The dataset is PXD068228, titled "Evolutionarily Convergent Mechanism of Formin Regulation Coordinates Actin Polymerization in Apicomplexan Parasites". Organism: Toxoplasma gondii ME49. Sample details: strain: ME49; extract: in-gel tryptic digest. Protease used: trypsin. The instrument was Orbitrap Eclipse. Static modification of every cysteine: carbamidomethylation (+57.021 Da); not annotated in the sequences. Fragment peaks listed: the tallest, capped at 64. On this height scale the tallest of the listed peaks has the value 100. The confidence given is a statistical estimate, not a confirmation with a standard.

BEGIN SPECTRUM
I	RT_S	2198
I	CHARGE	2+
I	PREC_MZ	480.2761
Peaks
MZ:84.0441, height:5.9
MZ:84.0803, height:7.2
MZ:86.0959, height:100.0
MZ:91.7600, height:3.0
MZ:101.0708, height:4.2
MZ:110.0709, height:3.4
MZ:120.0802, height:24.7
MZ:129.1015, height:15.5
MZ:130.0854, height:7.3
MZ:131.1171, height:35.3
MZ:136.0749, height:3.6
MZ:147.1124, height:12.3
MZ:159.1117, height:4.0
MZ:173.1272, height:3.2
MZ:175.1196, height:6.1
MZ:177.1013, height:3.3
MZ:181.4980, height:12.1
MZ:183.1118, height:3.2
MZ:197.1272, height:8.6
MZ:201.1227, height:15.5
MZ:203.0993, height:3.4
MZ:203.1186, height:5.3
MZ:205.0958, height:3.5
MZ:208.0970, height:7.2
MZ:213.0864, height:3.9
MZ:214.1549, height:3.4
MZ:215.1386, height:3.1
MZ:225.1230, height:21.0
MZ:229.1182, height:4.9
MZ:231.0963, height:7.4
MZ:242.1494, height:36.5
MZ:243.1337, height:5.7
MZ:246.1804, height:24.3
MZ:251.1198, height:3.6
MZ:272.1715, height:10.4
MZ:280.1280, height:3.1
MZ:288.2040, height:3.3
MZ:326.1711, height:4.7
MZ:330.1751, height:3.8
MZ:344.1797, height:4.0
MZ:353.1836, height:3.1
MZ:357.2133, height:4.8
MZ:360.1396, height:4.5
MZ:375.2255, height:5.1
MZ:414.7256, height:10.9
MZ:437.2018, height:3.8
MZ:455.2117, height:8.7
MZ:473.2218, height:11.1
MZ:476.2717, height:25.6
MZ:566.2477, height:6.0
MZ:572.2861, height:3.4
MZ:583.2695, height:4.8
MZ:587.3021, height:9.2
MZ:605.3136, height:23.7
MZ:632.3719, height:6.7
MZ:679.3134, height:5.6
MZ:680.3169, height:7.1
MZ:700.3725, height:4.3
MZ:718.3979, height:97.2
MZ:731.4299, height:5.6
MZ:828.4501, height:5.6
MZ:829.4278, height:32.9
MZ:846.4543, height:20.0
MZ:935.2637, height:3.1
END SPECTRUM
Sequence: LQLETEVK [99%]
PTMs: none
Formula: C42H74N10O15
Calculated monoisotopic mass: 958.5335 Da
Intensity explained: 71%
Matched peaks: Imm-L/I 86.0959, y6 718.3979, b2 242.1494, y7-NH3 829.4278, y4 476.2717, y2 246.1804, y5 605.3136, b2-NH3 225.1230, y7 846.4543, int. EV-CO 201.1227, y1-H2O 129.1015, y1 147.1124, int. LETE 473.2218, y7-H2O^2+ 414.7256, y5-H2O 587.3021, int. ET 231.0963, y1-NH3 130.0854, Imm-K-NH3 84.0803, Imm-E-H2O 84.0441, int. LE 243.1337, y7-H2O 828.4501, y3 375.2255, int. EV 229.1182, y3-H2O 357.2133, int. LET-H2O 326.1711, int. ETE 360.1396, Imm-Q 101.0708, int. LET 344.1797, int. ET-H2O 213.0864, a2 214.1549, int. LE-CO 215.1386